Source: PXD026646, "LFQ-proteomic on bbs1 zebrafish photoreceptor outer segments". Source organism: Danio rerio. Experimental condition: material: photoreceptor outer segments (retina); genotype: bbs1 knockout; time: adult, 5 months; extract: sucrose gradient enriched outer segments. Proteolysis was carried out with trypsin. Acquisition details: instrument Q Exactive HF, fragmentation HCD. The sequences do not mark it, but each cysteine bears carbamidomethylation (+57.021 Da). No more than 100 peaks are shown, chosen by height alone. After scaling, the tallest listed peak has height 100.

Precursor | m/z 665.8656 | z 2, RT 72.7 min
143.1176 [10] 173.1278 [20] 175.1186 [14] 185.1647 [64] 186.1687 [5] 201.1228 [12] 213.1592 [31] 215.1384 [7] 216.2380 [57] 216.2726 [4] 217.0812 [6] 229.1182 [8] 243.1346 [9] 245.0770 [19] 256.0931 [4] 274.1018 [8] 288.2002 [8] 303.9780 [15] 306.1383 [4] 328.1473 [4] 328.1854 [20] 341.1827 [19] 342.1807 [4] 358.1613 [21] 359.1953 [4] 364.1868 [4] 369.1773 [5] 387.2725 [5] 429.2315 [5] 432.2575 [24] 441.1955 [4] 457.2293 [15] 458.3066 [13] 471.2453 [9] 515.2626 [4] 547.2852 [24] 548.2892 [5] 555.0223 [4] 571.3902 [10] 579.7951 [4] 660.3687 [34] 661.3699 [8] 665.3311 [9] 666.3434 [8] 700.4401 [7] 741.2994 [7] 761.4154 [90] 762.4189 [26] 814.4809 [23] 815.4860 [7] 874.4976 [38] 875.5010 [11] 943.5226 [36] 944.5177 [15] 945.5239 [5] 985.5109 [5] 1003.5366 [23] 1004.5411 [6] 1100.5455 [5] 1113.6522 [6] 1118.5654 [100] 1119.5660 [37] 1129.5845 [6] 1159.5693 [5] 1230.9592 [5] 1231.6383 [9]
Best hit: VLDELTLDSVAR
Assignment confidence: high, 99%
Theoretical neutral mass: 1329.7140 Da
Intensity explained: 66%
Bonds covered: 9 of 11
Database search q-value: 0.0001
Order not fixed by the main ion series: S9-A11
Explained peaks: y1 = 175.1186, a2 = 185.1647, a2 isotope = 186.1687, int LD-CO = 201.1228, b2 = 213.1592, int LT = 215.1384, int DE-CO = 217.0812, int LD = 229.1182, int EL = 243.1346, int DE = 245.0770, b3 = 328.1854, int LDE = 358.1613, a4 = 429.2315, y4 = 432.2575, b4 = 457.2293, int LDEL = 471.2453, y5 = 547.2852, y5 isotope = 548.2892, y6 = 660.3687, y6 isotope = 661.3699, y7 = 761.4154, y7 isotope = 762.4189, y8 = 874.4976, y8 isotope = 875.5010, y9 = 1003.5366, y9 isotope = 1004.5411, y10-H2O = 1100.5455, y10 = 1118.5654, y10 isotope = 1119.5660, y11 = 1231.6383